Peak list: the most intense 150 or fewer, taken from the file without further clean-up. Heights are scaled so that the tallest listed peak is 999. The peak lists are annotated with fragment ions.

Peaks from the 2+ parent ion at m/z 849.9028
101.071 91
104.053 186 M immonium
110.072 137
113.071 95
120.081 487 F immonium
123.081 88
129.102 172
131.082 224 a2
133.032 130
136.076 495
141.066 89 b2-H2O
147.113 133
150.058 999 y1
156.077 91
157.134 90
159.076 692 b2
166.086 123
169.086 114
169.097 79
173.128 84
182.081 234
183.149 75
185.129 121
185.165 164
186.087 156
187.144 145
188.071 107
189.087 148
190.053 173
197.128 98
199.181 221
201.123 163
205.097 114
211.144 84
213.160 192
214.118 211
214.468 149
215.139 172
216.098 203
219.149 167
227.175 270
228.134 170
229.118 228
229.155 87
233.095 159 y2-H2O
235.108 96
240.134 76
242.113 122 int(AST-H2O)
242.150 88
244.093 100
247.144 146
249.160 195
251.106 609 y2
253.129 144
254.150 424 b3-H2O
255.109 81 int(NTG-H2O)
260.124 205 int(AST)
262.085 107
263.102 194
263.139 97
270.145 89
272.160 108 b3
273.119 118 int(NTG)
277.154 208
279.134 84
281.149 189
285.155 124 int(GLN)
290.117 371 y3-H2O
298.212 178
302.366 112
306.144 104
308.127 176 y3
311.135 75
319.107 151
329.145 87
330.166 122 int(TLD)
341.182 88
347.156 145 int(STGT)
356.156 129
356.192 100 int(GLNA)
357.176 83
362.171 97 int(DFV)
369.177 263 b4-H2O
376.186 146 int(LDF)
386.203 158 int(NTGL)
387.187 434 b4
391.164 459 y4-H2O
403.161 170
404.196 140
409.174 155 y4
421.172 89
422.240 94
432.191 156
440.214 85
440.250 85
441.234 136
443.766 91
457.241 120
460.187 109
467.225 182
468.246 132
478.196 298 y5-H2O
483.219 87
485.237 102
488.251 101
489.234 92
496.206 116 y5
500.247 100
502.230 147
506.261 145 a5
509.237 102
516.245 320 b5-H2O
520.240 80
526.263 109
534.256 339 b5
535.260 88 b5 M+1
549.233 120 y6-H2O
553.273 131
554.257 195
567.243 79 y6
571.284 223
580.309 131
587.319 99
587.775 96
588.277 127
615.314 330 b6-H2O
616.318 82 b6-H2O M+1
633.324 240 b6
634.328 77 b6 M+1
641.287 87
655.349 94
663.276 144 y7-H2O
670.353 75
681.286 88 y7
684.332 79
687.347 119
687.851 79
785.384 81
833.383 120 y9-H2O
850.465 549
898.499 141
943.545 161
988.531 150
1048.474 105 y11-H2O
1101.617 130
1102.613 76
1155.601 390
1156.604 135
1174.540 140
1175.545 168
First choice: GTLDFVNTGLNASTGTM - firm, 99%
Formula: C71H115N19O27S
Theoretical neutral mass: 1697.7931 Da
Share of listed intensity explained: 40%
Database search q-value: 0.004

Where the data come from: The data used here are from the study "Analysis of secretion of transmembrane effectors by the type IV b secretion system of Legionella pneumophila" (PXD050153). Source organism: Legionella pneumophila. The digest was prepared with trypsin. Instrument: Q Exactive (fragmentation by HCD).